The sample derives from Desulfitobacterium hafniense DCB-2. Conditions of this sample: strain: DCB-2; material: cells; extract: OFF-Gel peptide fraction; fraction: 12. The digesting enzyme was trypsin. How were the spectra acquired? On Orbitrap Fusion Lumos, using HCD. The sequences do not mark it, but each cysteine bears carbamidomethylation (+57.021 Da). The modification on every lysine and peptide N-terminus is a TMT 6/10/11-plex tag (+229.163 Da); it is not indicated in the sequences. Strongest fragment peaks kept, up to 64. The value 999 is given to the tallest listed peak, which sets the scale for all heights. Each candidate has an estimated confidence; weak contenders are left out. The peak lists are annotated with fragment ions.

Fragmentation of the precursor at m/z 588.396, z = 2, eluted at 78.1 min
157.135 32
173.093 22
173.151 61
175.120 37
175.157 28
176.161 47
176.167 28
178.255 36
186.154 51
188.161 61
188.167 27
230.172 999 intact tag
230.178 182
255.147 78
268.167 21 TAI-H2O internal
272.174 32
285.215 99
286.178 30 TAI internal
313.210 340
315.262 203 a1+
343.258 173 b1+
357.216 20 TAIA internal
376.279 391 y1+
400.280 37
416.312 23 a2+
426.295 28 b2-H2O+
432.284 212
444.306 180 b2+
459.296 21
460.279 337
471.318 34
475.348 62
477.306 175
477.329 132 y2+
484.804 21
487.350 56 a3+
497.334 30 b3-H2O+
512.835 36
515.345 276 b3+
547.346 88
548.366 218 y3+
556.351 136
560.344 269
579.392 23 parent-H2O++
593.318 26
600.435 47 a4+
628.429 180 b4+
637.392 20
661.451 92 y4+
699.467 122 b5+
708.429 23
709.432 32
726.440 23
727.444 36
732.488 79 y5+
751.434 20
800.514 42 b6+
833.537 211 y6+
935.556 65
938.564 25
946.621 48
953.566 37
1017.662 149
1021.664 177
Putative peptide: ITAIATK 99%
Modified residues: only the fixed ones
Molecular formula: C48[13C]8H100N10[15N]2O14
Monoisotopic mass: 1174.7691 Da
Share of listed intensity explained: 52%
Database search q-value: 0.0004
Protein's organism: Desulfitobacterium hafniense
Stretches of unproven order: none